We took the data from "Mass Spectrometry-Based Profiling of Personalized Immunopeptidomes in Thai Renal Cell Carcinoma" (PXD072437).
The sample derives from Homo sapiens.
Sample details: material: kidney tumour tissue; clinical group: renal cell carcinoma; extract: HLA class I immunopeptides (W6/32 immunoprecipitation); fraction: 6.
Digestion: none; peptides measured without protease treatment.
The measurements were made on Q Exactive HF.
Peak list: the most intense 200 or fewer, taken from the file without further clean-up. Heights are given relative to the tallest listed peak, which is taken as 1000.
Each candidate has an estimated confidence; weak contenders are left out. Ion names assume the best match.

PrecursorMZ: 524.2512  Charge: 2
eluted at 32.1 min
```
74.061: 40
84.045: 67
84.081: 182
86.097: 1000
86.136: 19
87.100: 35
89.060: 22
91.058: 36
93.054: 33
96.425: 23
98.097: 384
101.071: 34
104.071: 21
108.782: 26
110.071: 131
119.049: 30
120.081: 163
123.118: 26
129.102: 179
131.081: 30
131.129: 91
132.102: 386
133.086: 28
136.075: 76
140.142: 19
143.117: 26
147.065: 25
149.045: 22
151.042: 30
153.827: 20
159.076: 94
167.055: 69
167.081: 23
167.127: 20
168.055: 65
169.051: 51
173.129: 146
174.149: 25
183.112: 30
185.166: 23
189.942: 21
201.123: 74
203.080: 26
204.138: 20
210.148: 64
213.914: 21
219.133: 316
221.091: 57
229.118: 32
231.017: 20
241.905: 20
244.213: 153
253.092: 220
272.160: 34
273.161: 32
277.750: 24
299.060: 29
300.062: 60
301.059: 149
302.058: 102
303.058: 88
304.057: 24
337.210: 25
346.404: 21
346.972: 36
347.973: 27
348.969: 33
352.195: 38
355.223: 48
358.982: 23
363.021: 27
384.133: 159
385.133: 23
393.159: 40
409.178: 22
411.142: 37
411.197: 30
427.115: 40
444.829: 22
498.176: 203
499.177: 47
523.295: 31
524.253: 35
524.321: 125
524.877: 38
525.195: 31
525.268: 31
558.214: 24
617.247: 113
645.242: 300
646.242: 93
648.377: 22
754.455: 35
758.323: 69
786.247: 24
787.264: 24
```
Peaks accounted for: {"132.102": "y1", "219.133": "y2", "253.092": "b2", "384.133": "b3", "498.176": "b4", "645.242": "b5", "758.323": "b6", "201.123": "y2-H2O", "272.160": "y3-H2O", "617.247": "a5", "131.081": "int AS-CO", "159.076": "int AS", "393.159": "int MNF", "86.097": "Imm-L/I", "110.071": "Imm-H", "120.081": "Imm-F", "87.100": "Imm-L/I isotope", "385.133": "b3 isotope", "499.177": "b4 isotope", "646.242": "b5 isotope"}
Proposed peptides:
1) DHMNFIASL | secure
Modifications: none | Chemical formula: C46H70N12O14S | Theoretical neutral mass: 1046.4855 Da | Precursor mass error: +2.2 ppm | Intensity explained: 49% | Bond coverage: 7 of 8 | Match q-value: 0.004 | Protein: Exportin-7 (XPO7, Q9UIA9) | Protein positions: 900-908 | Species: Homo sapiens | Order taken from the database: D1-H2